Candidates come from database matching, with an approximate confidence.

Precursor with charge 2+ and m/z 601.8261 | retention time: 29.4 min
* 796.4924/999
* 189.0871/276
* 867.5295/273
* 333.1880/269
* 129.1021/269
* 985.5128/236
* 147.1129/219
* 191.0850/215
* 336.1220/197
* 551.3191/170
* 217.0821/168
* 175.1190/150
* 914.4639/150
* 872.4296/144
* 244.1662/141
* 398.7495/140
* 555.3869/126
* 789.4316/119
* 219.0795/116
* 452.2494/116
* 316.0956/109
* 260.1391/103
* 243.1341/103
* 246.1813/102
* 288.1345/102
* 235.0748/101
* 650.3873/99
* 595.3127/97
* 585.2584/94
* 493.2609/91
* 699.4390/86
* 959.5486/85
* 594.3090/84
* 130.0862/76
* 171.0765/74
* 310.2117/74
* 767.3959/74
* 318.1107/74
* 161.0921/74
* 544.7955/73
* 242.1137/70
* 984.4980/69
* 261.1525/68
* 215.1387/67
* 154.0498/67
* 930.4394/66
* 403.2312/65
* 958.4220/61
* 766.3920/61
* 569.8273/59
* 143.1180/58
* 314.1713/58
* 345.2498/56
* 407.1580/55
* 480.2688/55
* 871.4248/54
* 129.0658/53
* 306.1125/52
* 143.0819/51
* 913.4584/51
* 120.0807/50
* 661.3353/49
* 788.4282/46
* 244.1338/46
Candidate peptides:
* TSM(+15.99)APGSPIVVK (confidence 99%)
Modifications: oxidation on M3 | Theoretical neutral mass: 1201.6377 Da | Precursor error: -0.0 ppm | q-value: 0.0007 | Residues the ladder does not order: T1-S2, G6-S7, P8-I9
Identified fragments: y8+ 796.4924, b2+ 189.0871, y9+ 867.5295, y1-H2O+ 129.1021, y1+ 147.1129, b3+ 336.1220, PGSPIV internal 551.3191, y8++ 398.7495, y5+ 555.3869, PGSPI internal 452.2494, y2+ 246.1813, y7+ 699.4390, y1-NH3+ 130.0862, b2-H2O+ 171.0765, PIV internal 310.2117, b3-H2O+ 318.1107, a2+ 161.0921, PGS internal 242.1137, precursor-CH4SO++ 569.8273, y3+ 345.2498, b4+ 407.1580, SM(+15.99)A internal 306.1125

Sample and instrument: The sample: organism: Metallosphaera javensis and Candidatus Micrarchaeota ARM-1; material: whole cells; treatment: co-culture with symbiont ARM-1. Protease: trypsin. Acquired on Orbitrap Exploris 480 with HCD.